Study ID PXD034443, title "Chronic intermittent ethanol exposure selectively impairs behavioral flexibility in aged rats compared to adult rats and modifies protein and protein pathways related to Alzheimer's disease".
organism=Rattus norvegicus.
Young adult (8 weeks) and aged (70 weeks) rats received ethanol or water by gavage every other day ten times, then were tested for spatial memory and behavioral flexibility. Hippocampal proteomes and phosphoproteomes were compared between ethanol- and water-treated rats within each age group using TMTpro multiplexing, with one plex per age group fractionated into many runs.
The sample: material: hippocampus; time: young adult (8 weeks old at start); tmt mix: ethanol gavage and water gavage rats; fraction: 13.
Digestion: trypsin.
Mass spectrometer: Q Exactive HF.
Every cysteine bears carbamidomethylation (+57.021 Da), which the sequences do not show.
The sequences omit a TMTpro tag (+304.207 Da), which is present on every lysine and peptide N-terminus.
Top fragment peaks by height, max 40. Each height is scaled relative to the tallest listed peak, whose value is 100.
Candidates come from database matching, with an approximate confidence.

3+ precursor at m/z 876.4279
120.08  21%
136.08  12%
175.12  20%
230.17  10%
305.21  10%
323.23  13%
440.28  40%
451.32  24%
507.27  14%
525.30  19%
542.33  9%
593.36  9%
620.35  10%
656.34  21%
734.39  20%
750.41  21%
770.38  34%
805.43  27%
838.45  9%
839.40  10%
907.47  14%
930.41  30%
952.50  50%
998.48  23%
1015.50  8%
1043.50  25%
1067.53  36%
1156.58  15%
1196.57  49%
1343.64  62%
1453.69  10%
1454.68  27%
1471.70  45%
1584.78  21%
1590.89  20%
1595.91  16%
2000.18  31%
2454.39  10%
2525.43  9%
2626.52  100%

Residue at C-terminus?
Arginine (R).

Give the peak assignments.
175.12 (y1 +R); 507.27 (y4 +NAF); 620.35 (y5 +L); 734.39 (y6 +N); 805.43 (y7 +A); 952.50 (y8 +F); 1067.53 (y9 +D); 1196.57 (y10 +E); 1343.64 (y11 +F); 1471.70 (y12 +Q); 1584.78 (y13 +I); 525.30 (b2 +YG); 656.34 (b3 +M); 770.38 (b4 +N); 930.41 (b5 +C); 1043.50 (b6 +L); 1156.58 (b7 +I); 1453.69 (y12-H2O); 1454.68 (y12-NH3); 440.28 (a1); 1015.50 (a6); 120.08 (immonium F); 136.08 (immonium Y); 305.21 (tag ion)

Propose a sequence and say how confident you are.
1. YGMNCLIQFEDFANLNAFR - 99%

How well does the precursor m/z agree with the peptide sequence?
By calculation the m/z is 876.4284, which means an error of -0.5 ppm.